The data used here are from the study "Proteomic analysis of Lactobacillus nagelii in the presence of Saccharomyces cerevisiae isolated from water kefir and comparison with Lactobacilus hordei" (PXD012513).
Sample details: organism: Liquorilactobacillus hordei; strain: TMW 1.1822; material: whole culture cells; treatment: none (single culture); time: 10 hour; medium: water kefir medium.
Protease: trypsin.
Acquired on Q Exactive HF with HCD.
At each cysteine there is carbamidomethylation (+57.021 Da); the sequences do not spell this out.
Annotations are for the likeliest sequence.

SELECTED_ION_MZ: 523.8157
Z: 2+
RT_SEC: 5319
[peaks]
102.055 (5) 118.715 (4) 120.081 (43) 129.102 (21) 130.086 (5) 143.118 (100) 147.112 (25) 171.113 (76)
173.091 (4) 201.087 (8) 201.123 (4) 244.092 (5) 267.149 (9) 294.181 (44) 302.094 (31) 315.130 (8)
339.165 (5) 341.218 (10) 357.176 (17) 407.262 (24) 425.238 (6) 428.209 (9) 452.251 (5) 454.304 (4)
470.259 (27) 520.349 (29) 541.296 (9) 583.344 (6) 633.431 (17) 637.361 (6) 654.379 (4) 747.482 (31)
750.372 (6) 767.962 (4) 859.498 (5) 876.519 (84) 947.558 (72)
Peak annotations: 102.055 Imm-E, 120.081 Imm-F, 129.102 y1-H2O, 130.086 y1-NH3, 143.118 a2, 147.112 y1, 171.113 b2, 173.091 AE-CO internal, 201.087 AE internal, 244.092 EN internal, 294.181 y2, 315.130 AEN internal, 339.165 ENL-H2O internal, 341.218 NLL internal, 357.176 ENL internal, 407.262 y3, 454.304 NLLI internal, 470.259 ENLL internal, 520.349 y4, 633.431 y5, 747.482 y6, 859.498 y7-NH3, 876.519 y7, 947.558 y8
Proposed peptides:
1. VAENLLIFK	high
Calculated monoisotopic mass: 1045.6172 Da; Explained intensity: 87%; Cleavages seen: 8 of 8; Source protein: ABC transporter ATP-binding protein (BSQ49_06340, A0A3Q8CXK8); Location: 504-512; Protein's organism: Liquorilactobacillus hordei; Measured neutral mass: 1045.617 Da